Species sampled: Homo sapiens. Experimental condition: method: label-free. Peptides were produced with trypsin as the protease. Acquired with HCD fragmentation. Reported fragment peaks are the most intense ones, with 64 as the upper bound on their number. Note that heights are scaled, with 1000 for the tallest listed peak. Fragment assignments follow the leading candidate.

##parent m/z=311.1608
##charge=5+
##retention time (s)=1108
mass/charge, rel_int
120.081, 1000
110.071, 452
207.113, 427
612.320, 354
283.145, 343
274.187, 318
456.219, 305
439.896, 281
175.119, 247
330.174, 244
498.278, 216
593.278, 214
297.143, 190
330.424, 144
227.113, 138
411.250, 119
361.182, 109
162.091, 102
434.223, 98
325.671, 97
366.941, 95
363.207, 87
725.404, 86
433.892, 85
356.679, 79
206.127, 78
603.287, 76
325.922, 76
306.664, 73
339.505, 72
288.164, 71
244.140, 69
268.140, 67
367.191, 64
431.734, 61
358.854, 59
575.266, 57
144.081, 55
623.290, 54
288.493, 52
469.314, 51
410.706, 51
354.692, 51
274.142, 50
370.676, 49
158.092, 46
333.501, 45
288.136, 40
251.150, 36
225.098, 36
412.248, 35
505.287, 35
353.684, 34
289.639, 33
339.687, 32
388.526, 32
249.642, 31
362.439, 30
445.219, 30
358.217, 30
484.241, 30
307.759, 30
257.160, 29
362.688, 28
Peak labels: y1 (175.119), y2 (274.187), y3 (411.250), y3^2+ (206.127), y4 (498.278), y4^2+ (249.642), y5 (612.320), y5^2+ (306.664), y6 (725.404), y6^2+ (363.207), y7^2+ (431.734), y9^3+ (358.854), y11^3+ (439.896), y1-NH3 (158.092), y2-NH3 (257.160), y6-NH3^2+ (354.692), a2 (207.113), precursor-NH3^5+ (307.759), internal SH (225.098), internal SR (244.140), internal HL (251.150), internal SRPD (456.219), Imm-H (110.071), Imm-F (120.081)
Top hit: SFSRPDHLNSHVR
Est. probability: 0.99
Precursor mass error: -1.7 ppm; Matched intensity: 58%; Backbone bonds with an ion: 9 of 12; Protein match: Myc-associated zinc finger protein (MAZ, P56270); Protein's organism: Homo sapiens; Measured neutral mass: 1550.768 Da; Order not fixed by the main ion series: S1-F2, S3-R4, P5-D6